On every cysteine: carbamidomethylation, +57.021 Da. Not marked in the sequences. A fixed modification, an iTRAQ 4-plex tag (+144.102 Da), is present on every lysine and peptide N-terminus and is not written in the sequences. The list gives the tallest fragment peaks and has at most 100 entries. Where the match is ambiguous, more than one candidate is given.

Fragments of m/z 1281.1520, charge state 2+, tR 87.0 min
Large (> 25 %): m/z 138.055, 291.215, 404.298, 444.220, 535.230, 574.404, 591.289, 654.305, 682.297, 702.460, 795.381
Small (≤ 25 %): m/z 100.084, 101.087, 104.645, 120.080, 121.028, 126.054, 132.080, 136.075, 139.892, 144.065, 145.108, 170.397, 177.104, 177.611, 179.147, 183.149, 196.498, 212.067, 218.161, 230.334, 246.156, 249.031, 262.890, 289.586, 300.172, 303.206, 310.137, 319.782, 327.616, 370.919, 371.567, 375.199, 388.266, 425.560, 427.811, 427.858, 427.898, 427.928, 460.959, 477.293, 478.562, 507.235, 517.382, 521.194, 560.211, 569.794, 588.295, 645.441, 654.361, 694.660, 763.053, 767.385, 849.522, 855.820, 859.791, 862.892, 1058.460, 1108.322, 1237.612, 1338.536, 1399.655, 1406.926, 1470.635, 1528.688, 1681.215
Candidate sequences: {"TECFITGWGETQGTFGAGLLK": 0.99}
Modifications: only the fixed ones | Monoisotopic mass: 2560.2875 Da | Explained intensity: 46% | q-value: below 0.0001 | Protein's organism: Homo sapiens | Measured neutral mass: 2560.289 Da | Residues whose order the peaks leave open: T6-T14
Annotation:
120.080: F immonium
145.108: intact tag
218.161: a1
246.156: b1
291.215: y1
375.199: b2
404.298: y2
507.235: a3
517.382: y3
535.230: b3
574.404: y4
645.441: y5
654.305: a4
682.297: b4
702.460: y6
767.385: a5
795.381: b5
849.522: y7

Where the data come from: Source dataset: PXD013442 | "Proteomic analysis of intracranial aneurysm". The sample was prepared from Homo sapiens. Protein cleavage by trypsin. Data were collected with HCD fragmentation on LTQ Orbitrap.